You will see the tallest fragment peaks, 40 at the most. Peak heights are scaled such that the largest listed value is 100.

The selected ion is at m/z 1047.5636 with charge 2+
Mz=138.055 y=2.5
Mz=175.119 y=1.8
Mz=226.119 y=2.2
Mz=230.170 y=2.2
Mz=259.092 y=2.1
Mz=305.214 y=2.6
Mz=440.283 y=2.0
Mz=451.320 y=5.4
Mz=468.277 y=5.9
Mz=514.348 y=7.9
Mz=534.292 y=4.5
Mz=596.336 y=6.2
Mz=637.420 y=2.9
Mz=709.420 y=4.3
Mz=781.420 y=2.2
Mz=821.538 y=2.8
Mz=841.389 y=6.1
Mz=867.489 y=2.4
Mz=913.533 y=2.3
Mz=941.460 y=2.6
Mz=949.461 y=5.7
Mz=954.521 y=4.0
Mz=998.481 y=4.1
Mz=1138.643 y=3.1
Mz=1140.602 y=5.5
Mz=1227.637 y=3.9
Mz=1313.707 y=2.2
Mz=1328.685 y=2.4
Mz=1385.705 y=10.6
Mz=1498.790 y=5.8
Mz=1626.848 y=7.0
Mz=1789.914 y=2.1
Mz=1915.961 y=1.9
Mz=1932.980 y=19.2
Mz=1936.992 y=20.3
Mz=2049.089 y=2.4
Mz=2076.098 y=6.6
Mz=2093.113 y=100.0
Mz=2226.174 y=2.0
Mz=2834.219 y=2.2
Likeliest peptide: (+304.21)-YQLGTSPYVYQLTTR
Assignment confidence: very strong
Modified residues: a TMTpro tag on the N-terminus; Molecular formula: C90[13C]7H149N21[15N]2O28; Monoisotopic mass: 2093.1118 Da; Share of listed intensity explained: 24%; Backbone bonds with an ion: 8 of 14; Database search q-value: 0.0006; From protein: Contactin-associated protein 1 (Cntnap1, P97846); Residues: 1123-1137; Species: Rattus norvegicus; Stretches of unproven order: P7-V9, Y10-T14
Ions assigned: [(1385.705, "y12"), (1626.848, "y14"), (596.336, "b2"), (468.277, "b1"), (1498.790, "y13"), (1140.602, "y9"), (709.420, "b3"), (954.521, "b6"), (1227.637, "y10"), (305.214, "intact tag"), (867.489, "b5"), (1328.685, "y11"), (1313.707, "b9"), (781.420, "y6"), (440.283, "a1"), (175.119, "y1")]

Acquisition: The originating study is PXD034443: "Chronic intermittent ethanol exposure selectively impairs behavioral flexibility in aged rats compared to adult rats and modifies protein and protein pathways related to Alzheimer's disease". The specimen is from Rattus norvegicus. Sample details: material: hippocampus; time: aged (70 weeks old at start); tmt mix: ethanol gavage and water gavage rats; fraction: 11. For digestion, trypsin was used. The mass spectrometer was Q Exactive HF.